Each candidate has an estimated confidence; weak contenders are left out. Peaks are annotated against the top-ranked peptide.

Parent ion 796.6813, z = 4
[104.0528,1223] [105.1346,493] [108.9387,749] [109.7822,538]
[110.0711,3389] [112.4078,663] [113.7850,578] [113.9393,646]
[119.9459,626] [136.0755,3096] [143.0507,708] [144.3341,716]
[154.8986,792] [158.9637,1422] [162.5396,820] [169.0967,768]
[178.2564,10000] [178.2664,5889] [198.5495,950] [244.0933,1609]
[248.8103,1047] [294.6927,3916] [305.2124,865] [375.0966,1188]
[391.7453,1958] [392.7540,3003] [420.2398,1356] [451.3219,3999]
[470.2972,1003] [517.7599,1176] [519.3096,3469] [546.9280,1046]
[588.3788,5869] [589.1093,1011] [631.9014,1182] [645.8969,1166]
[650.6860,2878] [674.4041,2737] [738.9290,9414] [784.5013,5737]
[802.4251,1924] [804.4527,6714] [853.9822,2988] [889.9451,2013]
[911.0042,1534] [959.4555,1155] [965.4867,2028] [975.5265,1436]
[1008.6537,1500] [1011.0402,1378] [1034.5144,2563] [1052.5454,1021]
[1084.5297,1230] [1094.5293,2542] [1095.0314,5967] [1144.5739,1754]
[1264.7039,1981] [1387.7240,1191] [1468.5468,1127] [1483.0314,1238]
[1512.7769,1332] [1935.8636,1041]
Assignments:
- y1 +K(tmtpro), 451.3219
- y2 +H, 588.3788
- y2^2, 294.6927
- y4 +PV, 784.5013
- y4^2, 392.7540
- b1 +(tmtpro)-D, 420.2398
- b2 +V, 519.3096
- b5 +PEG, 802.4251
- b6 +Y, 965.4867
- b11, 1512.7769
- b13^2 +HE, 889.9451
- b16^2 +FFD, 1094.5293
- b7-18, 1034.5144
- Imm-H, 110.0711
- Imm-Y, 136.0755
- cleaved tag, 305.2124
- b16^2 isotope, 1095.0314
ID: (tmtpro)-DVPEGYSLYLAHEFFDVLPVHK(tmtpro)
Assignment confidence: 0.90
PTMs: a TMTpro tag on the N-terminus and a TMTpro tag on K22
Chemical formula: C139[13C]14H225N29[15N]4O40
Theoretical neutral mass: 3182.6938 Da
Mass error: +0.7 ppm
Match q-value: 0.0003
Protein match: Protein arginine methyltransferase NDUFAF7, mitochondrial (Ndufaf7, Q9CWG8)
Location: 199-220
Taxon: Mus musculus
Measured neutral mass: 3182.696 Da

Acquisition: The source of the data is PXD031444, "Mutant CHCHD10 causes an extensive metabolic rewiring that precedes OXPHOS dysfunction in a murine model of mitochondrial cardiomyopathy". This one is from Mus musculus. The sample: material: heart. The sample was digested using trypsin. For these measurements the instrument was Orbitrap Fusion Lumos and fragmentation was done by HCD.